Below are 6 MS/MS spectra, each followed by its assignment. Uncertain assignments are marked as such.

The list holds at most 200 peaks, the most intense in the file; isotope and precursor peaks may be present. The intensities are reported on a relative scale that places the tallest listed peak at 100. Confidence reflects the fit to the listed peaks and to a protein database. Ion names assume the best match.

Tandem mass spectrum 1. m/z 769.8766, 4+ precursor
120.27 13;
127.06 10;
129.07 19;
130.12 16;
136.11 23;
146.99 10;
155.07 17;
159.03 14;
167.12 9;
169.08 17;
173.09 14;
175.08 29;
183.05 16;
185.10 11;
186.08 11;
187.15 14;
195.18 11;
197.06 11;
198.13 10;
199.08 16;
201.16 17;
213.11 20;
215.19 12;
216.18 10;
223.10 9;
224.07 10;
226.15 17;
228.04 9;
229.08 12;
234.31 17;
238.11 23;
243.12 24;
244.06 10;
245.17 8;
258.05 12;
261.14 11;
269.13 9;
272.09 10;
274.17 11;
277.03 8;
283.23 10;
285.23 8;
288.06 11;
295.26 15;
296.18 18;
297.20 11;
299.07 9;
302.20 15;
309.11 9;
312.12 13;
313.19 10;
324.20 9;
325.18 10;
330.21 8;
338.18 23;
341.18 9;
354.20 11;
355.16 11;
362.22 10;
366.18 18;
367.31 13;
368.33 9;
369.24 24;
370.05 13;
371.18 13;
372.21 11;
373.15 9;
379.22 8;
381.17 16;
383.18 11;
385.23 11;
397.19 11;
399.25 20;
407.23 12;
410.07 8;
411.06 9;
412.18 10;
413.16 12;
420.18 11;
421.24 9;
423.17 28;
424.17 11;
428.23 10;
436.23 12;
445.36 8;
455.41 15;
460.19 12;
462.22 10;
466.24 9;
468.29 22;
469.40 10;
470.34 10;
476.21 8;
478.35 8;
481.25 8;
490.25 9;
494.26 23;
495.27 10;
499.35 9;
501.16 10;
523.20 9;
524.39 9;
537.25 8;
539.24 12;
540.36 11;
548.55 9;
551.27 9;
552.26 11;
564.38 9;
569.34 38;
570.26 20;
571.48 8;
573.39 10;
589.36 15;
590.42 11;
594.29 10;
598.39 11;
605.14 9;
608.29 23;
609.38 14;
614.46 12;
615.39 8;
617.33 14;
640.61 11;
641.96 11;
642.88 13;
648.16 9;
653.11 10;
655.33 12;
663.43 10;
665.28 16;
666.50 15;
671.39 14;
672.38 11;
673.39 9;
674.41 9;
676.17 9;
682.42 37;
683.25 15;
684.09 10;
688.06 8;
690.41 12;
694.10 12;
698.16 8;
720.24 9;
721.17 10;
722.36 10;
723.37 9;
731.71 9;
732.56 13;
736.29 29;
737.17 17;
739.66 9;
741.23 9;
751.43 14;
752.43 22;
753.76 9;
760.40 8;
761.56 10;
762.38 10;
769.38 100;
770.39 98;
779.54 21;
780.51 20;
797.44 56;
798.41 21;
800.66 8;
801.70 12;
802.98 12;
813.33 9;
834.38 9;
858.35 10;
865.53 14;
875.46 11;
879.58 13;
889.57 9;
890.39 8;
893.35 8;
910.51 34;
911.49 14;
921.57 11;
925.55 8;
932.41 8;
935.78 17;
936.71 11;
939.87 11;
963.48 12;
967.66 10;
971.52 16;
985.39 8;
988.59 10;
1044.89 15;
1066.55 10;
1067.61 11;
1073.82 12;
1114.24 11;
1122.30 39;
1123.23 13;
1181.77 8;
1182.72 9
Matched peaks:
175.08,y1
312.12,y2
369.24,y3
468.29,y4
569.34,y5
682.42,y6
797.44,y7
399.25,y7^2
910.51,y8
1066.55,y10
935.78,y18^2
129.07,b2
296.18,b3
834.38,b10
366.18,b5-H3PO4
423.17,b6-H3PO4
494.26,b7-H3PO4
608.29,b9-H3PO4
736.29,b10-H3PO4
551.27,b8-H3PO4 or y5-H2O
495.27,b7-H3PO4 M+1
683.25,y6 M+1
737.17,b10-H3PO4 M+1
798.41,y7 M+1
911.49,y8 M+1
Likeliest peptide: AGS[+79.9663]PAGAGGQPGFAGVLHGPQDGVIDLTVGHR selected as M+1
How sure: secure, 98%
Could also be: n/a

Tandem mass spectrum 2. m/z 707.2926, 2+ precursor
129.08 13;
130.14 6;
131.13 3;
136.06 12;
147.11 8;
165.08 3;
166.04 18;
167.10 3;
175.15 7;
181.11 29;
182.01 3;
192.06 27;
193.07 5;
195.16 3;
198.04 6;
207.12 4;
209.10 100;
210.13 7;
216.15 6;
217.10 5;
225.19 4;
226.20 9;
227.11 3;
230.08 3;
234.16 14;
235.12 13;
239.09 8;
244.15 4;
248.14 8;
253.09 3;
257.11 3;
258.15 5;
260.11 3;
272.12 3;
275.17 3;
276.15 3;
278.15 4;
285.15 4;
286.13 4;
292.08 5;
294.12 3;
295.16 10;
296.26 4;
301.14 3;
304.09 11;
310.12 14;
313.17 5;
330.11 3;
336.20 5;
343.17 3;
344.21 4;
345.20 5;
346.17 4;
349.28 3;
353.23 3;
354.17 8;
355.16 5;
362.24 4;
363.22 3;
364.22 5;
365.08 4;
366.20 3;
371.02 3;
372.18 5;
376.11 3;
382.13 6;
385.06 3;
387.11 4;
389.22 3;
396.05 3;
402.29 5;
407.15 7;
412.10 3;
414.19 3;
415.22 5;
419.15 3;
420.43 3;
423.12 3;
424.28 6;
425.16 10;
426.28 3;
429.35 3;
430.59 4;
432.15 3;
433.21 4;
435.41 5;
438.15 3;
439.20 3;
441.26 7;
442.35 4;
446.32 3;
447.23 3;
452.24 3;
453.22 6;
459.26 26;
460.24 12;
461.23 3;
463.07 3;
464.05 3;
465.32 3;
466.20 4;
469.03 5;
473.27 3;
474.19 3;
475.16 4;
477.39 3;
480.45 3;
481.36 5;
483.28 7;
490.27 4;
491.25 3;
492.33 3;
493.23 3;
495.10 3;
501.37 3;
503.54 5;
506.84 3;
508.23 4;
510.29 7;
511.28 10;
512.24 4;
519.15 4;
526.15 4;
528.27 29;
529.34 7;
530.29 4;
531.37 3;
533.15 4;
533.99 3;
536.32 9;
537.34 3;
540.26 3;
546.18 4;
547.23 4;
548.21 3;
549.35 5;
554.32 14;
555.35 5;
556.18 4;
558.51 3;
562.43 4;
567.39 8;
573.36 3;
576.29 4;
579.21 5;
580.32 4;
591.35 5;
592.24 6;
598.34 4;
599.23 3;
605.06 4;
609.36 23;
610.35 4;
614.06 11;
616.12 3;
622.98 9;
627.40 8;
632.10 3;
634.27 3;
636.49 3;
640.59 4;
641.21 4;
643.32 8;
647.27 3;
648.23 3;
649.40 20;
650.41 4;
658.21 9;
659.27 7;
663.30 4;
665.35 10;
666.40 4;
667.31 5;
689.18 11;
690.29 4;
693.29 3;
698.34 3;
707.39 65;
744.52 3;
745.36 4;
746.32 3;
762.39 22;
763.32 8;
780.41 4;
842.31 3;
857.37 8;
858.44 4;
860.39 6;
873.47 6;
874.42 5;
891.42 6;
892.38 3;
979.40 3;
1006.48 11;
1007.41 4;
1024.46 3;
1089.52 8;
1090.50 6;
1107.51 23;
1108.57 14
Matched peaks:
147.11,y1
234.16,y2
362.24,y3
459.26,y4
860.39,y7
209.10,b2
310.12,b3
425.16,b4
554.32,b5
129.08,y1-H2O
528.27,y5-H3PO4
665.35,y6-H3PO4
762.39,y7-H3PO4
891.42,y8-H3PO4
1006.48,y9-H3PO4
1107.51,y10-H3PO4
622.98,y11-H3PO4^2
192.06,b2-NH3
407.15,b4-H2O
536.32,b5-H2O
857.37,b8-H3PO4
181.11,a2
426.28,b4 M+1
529.34,y5-H3PO4 M+1
537.34,b5-H2O M+1
555.35,b5 M+1
666.40,y6-H3PO4 M+1
858.44,b8-H3PO4 M+1
892.38,y8-H3PO4 M+1
1007.41,y9-H3PO4 M+1
1108.57,y10-H3PO4 M+1
Likeliest peptide: AHTDEPHS[+79.9663]PQSK
How sure: secure, 99%
Could also be: n/a

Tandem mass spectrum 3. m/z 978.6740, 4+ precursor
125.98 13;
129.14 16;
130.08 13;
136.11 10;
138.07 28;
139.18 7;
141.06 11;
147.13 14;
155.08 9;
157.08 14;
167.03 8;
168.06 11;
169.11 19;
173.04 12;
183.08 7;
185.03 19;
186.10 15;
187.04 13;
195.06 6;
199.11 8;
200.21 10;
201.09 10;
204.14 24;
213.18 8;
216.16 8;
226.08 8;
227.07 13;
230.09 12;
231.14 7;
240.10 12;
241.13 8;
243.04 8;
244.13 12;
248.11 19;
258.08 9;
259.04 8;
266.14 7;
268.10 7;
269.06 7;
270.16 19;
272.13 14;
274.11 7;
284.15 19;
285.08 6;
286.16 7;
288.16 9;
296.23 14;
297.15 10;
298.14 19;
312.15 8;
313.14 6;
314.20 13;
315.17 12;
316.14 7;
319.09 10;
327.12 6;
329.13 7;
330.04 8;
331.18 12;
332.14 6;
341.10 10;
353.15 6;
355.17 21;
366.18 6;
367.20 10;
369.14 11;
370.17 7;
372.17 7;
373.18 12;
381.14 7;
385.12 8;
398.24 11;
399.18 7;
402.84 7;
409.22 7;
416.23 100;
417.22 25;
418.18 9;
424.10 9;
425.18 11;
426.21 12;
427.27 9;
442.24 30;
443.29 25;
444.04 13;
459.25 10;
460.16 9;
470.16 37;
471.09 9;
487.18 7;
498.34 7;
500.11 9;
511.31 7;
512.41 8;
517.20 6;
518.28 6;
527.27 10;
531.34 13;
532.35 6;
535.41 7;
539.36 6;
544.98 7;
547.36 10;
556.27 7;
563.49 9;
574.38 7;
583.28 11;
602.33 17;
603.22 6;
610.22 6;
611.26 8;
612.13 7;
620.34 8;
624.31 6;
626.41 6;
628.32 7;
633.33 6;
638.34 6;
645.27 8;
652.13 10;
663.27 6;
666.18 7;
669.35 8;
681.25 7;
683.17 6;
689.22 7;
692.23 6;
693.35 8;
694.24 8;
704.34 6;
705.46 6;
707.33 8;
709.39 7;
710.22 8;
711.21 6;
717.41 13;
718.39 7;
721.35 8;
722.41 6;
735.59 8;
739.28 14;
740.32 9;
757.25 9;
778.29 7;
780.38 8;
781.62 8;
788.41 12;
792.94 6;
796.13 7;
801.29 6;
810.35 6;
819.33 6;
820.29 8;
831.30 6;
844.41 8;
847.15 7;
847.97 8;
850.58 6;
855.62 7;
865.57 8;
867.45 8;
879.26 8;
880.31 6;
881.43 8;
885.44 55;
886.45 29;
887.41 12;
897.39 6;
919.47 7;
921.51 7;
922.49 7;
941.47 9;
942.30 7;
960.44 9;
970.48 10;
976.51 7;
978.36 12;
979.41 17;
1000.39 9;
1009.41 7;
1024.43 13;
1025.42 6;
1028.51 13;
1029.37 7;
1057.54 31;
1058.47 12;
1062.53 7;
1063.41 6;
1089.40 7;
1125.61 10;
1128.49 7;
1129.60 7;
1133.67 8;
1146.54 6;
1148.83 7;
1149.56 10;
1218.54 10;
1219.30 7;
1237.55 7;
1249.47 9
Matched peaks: none
Likeliest peptide: no peptide assigned

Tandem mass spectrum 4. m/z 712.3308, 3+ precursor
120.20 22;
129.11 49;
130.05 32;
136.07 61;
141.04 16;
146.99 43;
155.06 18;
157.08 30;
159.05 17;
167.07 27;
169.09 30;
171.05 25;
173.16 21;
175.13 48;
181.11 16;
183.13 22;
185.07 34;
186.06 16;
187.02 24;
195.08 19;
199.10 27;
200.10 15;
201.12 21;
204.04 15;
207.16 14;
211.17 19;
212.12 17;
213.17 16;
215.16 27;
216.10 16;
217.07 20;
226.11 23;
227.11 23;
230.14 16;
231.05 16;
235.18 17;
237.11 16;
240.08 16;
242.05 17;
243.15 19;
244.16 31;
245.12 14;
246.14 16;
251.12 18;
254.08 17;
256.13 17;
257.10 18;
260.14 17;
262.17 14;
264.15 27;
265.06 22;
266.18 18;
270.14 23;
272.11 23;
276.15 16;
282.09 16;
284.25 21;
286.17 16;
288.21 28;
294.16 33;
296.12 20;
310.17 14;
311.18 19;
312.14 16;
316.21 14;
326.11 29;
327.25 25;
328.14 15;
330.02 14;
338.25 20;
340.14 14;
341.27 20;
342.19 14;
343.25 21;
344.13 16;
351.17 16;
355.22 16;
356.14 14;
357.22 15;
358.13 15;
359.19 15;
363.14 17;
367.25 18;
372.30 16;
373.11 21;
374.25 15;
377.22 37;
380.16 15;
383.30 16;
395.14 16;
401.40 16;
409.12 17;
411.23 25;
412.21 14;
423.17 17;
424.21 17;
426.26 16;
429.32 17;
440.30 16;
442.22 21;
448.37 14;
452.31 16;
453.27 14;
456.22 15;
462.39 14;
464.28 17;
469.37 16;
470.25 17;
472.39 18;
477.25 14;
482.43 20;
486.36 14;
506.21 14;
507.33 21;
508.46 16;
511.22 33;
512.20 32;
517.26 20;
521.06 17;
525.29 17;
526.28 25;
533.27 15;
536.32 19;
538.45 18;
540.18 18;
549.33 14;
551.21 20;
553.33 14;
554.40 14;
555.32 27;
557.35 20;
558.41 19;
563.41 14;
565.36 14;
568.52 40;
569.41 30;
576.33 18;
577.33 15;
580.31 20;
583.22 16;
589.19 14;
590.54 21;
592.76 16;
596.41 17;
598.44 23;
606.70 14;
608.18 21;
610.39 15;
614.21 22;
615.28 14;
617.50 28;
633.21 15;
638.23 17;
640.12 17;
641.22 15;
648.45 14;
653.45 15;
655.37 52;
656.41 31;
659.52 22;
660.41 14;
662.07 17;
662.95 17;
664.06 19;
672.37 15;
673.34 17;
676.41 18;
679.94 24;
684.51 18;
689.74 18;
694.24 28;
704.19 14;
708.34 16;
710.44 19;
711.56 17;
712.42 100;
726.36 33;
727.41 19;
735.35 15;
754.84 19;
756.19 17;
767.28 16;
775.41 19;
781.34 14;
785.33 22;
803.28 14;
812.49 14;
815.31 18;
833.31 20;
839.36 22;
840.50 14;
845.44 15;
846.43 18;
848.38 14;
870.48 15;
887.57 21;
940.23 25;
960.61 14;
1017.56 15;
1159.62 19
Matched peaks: none
Likeliest peptide: unidentified

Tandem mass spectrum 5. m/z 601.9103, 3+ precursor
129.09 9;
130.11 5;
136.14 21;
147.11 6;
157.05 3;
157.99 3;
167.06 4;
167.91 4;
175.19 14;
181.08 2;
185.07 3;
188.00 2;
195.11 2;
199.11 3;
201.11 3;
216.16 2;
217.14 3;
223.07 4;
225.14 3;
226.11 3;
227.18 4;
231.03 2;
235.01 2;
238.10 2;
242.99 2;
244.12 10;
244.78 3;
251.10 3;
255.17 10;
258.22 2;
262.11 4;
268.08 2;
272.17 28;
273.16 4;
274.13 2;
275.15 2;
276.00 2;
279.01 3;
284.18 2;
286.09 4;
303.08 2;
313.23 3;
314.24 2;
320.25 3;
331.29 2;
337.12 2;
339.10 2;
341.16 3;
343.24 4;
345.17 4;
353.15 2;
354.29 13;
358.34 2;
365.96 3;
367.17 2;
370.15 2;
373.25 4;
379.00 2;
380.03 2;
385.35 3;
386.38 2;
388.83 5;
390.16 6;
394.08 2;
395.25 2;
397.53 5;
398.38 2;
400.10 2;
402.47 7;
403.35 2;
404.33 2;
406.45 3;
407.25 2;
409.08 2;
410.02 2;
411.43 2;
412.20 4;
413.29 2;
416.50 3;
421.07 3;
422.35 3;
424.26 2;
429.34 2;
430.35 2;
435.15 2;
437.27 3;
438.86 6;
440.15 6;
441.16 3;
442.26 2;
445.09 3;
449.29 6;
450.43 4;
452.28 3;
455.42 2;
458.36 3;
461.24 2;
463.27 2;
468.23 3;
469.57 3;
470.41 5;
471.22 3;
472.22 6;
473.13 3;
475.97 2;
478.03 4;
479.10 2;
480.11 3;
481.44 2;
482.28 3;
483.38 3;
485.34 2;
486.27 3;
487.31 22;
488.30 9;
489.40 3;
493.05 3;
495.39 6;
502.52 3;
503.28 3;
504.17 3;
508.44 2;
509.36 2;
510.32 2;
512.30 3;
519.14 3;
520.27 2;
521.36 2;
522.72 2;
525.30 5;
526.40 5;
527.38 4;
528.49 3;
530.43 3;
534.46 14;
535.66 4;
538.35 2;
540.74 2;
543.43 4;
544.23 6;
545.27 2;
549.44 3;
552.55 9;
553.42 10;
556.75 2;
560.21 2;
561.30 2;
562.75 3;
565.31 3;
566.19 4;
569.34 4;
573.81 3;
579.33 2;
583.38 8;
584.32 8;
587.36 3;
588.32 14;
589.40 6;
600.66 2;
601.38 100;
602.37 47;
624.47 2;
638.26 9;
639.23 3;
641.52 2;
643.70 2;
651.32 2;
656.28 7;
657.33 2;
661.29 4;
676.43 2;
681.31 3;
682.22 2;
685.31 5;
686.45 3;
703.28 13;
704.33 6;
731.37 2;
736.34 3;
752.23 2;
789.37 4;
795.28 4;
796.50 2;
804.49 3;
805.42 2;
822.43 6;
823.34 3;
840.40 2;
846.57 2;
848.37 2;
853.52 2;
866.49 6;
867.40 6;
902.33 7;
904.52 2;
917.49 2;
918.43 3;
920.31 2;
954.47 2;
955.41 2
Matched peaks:
175.19,y1
303.08,y2
390.16,y3
487.31,y4
244.12,y4^2
588.32,y5
703.28,y6
866.49,y7
587.36,b5
656.28,b6-H3PO4
840.40,b8-H3PO4
136.14,Imm-Y
488.30,y4 M+1
589.40,y5 M+1
657.33,b6-H3PO4 M+1
704.33,y6 M+1
Likeliest peptide: EDGRES[+79.9663]PSYDTPSQR
How sure: probable, 90%
Could also be: EDGRESPS[+79.9663]YDTPSQR, outside chance, 5%

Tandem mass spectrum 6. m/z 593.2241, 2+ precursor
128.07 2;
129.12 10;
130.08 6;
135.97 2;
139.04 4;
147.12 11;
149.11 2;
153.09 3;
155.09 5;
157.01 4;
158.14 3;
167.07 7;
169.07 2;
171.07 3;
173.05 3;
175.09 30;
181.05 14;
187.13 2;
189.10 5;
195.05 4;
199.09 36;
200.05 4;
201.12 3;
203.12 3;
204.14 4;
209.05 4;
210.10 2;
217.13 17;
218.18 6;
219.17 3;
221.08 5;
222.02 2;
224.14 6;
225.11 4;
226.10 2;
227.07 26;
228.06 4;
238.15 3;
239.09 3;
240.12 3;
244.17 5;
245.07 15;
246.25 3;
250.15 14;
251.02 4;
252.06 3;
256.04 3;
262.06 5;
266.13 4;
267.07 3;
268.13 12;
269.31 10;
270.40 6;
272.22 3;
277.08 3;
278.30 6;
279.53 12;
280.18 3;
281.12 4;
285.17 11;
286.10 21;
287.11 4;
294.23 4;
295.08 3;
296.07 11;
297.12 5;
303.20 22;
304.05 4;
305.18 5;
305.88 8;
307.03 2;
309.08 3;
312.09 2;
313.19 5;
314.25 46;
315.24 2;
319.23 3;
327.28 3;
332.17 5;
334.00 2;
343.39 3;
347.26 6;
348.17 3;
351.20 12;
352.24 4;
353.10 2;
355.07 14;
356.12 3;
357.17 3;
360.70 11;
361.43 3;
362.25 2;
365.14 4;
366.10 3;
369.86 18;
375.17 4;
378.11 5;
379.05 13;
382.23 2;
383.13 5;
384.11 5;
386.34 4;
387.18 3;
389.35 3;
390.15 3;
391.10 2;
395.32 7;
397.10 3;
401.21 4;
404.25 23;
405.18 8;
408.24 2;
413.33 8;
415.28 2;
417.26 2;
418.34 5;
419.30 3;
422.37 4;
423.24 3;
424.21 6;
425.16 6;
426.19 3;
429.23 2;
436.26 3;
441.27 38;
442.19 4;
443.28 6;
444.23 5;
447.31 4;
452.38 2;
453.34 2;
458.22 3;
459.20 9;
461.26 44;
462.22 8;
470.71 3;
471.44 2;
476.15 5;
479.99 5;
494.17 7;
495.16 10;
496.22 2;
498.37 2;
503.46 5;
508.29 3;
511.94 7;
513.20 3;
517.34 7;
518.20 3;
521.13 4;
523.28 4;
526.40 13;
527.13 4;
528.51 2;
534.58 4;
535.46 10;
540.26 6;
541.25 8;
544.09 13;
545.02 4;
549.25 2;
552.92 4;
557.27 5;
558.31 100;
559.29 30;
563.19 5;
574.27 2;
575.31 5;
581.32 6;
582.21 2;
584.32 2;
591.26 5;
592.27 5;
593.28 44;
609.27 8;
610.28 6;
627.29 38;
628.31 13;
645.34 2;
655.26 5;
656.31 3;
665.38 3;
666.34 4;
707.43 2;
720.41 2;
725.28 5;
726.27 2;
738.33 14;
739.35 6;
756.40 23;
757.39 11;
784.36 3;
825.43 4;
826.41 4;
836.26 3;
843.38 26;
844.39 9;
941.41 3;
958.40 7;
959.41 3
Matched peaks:
175.09,y1
303.20,y2
404.25,y3
461.26,y4
558.31,y5
941.41,y8
245.07,b2
332.17,b3
285.17,y2-H2O
756.40,y7-H3PO4
843.38,y8-H3PO4
958.40,y9-H3PO4
227.07,b2-H2O
217.13,a2
627.29,y6-H3PO4 or b6-H3PO4
405.18,y3 M+1
462.22,y4 M+1
559.29,y5 M+1
757.39,y7-H3PO4 M+1
844.39,y8-H3PO4 M+1
959.41,y9-H3PO4 M+1
Likeliest peptide: EDSES[+79.9663]PGTQR
How sure: secure, 99%
Could also be: n/a

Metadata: Origin (species): Mus musculus. Recorded on Orbitrap Fusion Lumos. Fragment m/z values are accurate only to about 0.5.